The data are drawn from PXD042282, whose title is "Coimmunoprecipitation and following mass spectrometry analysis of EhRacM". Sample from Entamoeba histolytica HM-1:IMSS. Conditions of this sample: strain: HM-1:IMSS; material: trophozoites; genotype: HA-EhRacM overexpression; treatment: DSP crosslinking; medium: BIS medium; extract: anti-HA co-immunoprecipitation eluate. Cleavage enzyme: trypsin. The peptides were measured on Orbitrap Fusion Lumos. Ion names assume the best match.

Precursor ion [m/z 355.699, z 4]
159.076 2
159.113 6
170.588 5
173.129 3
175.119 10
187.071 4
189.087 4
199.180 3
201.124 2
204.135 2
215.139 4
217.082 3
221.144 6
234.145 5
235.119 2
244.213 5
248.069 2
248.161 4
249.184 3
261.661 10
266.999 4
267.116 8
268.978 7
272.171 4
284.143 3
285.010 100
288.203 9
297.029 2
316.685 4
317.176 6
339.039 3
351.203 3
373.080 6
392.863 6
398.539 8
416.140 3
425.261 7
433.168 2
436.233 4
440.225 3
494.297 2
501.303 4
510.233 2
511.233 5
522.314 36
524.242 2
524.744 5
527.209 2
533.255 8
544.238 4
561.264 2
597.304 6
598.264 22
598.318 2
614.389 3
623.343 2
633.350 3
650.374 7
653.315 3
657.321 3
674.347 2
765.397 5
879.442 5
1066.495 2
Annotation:
522.314 y(4)+
175.119 y(1)+
261.661 y(4)++
288.203 y(2)+
533.255 y(9)++
398.539 y(10)+++
650.374 y(5)+
425.261 y(3)+
597.304 y(10)++
317.176 y(5)-NH3++
524.744 y(9)-NH3++
879.442 y(7)+
765.397 y(6)+
436.233 y(11)+++
440.225 y(7)++
633.350 y(5)-NH3+
416.140 internal GEND
199.180 a(2)+
Peptide matches:
- ILKGENDQPHLR	99%
Molecular formula: C61H102N20O19
Theoretical neutral mass: 1418.7630 Da
Explained intensity: 33%
Bonds covered: 10 of 11
Protein: Antigenic protein P1 (EHI_015380, P20302)
Protein positions: 452-463
Neutral mass: 1418.767 Da